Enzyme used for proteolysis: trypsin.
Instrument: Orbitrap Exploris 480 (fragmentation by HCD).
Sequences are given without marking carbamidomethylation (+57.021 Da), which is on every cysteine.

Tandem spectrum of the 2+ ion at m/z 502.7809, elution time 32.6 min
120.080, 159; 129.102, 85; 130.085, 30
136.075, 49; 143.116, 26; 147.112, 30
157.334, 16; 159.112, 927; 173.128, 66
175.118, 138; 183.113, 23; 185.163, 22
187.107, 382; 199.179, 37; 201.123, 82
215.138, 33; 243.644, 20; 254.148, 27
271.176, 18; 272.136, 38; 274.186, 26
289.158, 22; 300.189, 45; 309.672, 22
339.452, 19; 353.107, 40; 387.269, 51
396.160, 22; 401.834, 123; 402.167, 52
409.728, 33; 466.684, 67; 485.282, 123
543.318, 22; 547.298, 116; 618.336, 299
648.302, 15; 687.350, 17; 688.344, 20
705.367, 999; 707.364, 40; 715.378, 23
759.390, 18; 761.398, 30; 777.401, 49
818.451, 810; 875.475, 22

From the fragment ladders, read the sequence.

For precursor m/z 502.7809 and charge 2+: neutral mass 1003.547 Da.

y ions: C-terminus first, starting mass water plus a proton (19.018):
y1 175.118: +156.100 = R
y2 274.186: +99.068 = V
y3 387.269: +113.083 = L/I
y4 547.298: +160.029 = C(+57.02)
y5 618.336: +71.038 = A
y6 705.367: +87.031 = S
y7 818.451: +113.084 = L/I
From the end of the y ladder to the whole peptide (MH+): 186.10 = a mass that would fit S + V

b ladder, starting at 1.007 for a proton, read from the N-terminus:
b2 187.107: +186.100 = a mass that would fit S + V
b3 300.189: +113.082 = L/I

From these steps alone: {186.100}LSACLVR. Read L as L or I.

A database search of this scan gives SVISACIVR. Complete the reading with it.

Gap 186.100 -> SV (186.100)
The peptide's calculated mass is 1003.548 Da.

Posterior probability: 0.99
Fragment assignments: 159.112 = a2 | 173.128 = int(IS-CO) | 175.118 = y1 | 183.113 = int(IS-H2O) | 187.107 = b2 | 201.123 = int(IS) | 274.186 = y2 | 300.189 = b3 | 309.672 = y5(2+) | 387.269 = y3 | 409.728 = y7(2+) | 547.298 = y4 | 618.336 = y5 | 687.350 = y6-H2O | 688.344 = y6-NH3 | 705.367 = y6 | 818.451 = y7